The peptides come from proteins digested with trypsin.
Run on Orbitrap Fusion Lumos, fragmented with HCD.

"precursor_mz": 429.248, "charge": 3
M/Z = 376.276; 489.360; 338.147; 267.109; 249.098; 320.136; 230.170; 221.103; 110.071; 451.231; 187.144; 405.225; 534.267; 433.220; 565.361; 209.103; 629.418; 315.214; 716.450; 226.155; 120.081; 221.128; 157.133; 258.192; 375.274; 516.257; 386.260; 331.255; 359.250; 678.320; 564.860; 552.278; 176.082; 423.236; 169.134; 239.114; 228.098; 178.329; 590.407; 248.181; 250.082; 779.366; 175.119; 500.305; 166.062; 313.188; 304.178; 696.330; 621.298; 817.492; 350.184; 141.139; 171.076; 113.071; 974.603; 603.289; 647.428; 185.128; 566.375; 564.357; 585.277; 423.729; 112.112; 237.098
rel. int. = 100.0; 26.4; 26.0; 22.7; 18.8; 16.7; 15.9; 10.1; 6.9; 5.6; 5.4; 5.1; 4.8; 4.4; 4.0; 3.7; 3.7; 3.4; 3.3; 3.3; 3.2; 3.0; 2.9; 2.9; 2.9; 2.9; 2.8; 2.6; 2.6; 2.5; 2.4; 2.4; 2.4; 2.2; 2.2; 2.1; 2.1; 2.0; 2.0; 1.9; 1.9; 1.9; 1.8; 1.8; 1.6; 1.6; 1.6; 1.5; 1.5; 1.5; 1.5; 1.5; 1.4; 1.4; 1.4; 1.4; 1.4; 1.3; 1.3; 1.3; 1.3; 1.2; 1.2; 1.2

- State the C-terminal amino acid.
  Lysine, written K.

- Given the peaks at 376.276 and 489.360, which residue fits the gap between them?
  The residue matching the gap of 113.084 is leucine or isoleucine (L/I), residue mass 113.084.

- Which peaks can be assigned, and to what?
  376.276: y1 | 489.360: y2 | 590.407: y3 | 647.428: y4 | 267.109: b2 | 338.147: b3 | 451.231: b4 | 552.278: b5 | 696.330: b7 | 359.250: y1-NH3 | 629.418: y4-H2O | 315.214: y4-H2O^2 | 716.450: y5-H2O | 817.492: y6-H2O | 249.098: b2-H2O | 320.136: b3-H2O | 433.220: b4-H2O | 534.267: b5-H2O | 621.298: b6-H2O | 678.320: b7-H2O | 779.366: b8-H2O | 239.114: a2 | 423.236: a4 | 157.133: int(AL-CO) | 185.128: int(AL) | 209.103: int(HA) | 110.071: H immonium | 230.170: intact tag

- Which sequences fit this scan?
  EHALTSGTIK[+229.1629] 0.99

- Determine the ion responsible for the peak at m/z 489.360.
  The ion y2 gives the peak at m/z 489.360; it corresponds to the last 2 residues (IK), charge 1+.

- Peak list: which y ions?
  y1, y2, y3 and y4.

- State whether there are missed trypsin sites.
  The peptide contains none.

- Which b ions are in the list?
  b2, b3, b4, b5 and b7.